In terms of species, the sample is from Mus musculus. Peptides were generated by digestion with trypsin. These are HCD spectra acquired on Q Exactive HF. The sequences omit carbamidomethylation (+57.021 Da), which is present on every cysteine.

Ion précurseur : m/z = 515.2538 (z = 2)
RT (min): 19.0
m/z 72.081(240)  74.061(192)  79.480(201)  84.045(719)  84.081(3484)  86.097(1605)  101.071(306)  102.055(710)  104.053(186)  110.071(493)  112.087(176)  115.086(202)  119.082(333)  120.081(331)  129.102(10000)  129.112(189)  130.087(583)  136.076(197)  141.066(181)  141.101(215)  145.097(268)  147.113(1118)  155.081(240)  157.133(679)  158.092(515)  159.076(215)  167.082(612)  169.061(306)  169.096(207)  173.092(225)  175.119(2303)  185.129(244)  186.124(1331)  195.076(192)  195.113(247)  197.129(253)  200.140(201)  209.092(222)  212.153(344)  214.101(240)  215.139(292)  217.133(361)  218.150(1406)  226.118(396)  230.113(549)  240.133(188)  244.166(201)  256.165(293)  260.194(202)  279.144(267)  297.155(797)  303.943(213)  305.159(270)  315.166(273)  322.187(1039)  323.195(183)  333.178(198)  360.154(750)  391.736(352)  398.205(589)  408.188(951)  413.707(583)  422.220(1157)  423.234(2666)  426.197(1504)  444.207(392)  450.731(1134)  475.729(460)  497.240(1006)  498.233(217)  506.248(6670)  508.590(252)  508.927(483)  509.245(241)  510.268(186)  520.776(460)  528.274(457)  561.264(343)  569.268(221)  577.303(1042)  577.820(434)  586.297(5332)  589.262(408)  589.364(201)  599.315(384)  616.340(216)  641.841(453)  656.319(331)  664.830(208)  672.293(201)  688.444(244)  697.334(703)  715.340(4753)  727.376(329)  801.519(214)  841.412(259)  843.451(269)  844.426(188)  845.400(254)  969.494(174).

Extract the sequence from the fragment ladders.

The precursor has m/z 515.2538 and charge 2+, which gives a neutral mass of 1028.493 Da.

We read the y series from the C-terminus, starting from water plus a proton (19.018):
y1 175.119: +156.101 = R
y2 322.187: +147.068 = F
y3 423.234: +101.047 = T
y4 586.297: +163.063 = Y
y5 715.340: +129.043 = E
From the final y ion to the whole peptide (MH+): 314.16 = possibly K + W (order not shown)

b ions read from the N-terminal end; the starting point is a proton (1.007):
b? 315.166: +314.159 = possibly K + W (order not shown)
b? 444.207: +129.041 = E

So far the sequence reads (314.159 Da)EYTFR, with masses in place of the unread parts.

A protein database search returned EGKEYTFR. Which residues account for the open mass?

314.159 Da is EGK, whose residues add up to 314.159.
Whole peptide: calculated 1028.493 Da, measured 1028.493.

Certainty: 99%
Peak assignments: {"74.061": "Imm-T", "84.045": "Imm-E-H2O", "84.081": "Imm-K-NH3", "102.055": "a1", "112.087": "Imm-R-NH3", "120.081": "Imm-F", "129.112": "Imm-R", "136.076": "Imm-Y", "158.092": "y1-NH3", "159.076": "a2", "169.061": "b2-H2O", "175.119": "y1", "186.124": "int. GK", "297.155": "b3-H2O", "305.159": "y2-NH3", "315.166": "b3", "322.187": "y2", "413.707": "y6-NH3(2+)", "422.220": "y6(2+)", "423.234": "y3", "426.197": "b4-H2O", "444.207": "b4", "450.731": "y7(2+)", "506.248": "precursor-H2O(2+)", "569.268": "y4-NH3", "586.297": "y4", "589.262": "b5-H2O", "697.334": "y5-H2O", "715.340": "y5"}
Probably co-isolated: ERIEAQNKPFDAK, 3+, precursor 515.94. Ions: y1 147.113, y2 218.150, y3 333.178, b4 528.274, b5 599.315, b6 727.376, b7 841.412